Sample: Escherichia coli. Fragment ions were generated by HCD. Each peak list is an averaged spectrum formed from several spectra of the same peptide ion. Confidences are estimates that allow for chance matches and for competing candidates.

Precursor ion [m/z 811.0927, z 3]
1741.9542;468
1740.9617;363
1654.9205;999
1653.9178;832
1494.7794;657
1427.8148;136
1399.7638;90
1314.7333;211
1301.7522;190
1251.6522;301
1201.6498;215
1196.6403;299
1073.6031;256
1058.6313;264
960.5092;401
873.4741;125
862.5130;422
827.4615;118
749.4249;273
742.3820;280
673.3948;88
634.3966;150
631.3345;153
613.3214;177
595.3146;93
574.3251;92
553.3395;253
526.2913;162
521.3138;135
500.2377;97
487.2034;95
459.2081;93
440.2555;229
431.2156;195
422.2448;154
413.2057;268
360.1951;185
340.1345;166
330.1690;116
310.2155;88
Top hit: M[Oxidation]SELTLSPELLQISAEVQDALK (0.90)
Modifications: oxidation on M1
Calculated mass: 2430.2564 Da
Explained intensity: 49%
Stretches of unproven order: M1-L6, P8-E9, A15-E16, Q18-K22
What each peak is: 330.1690 = SEL internal | 413.2057 = b4-CH4SO | 431.2156 = SELT internal | 574.3251 = y5 | 673.3948 = y6 | 827.4615 = y15++ | 873.4741 = y8 | 960.5092 = y9 | 1073.6031 = y10 | 1201.6498 = y11 | 1314.7333 = y12 | 1427.8148 = y13 | 1653.9178 = y15 | 1654.9205 = y15 isotope | 1740.9617 = y16 | 1741.9542 = y16 isotope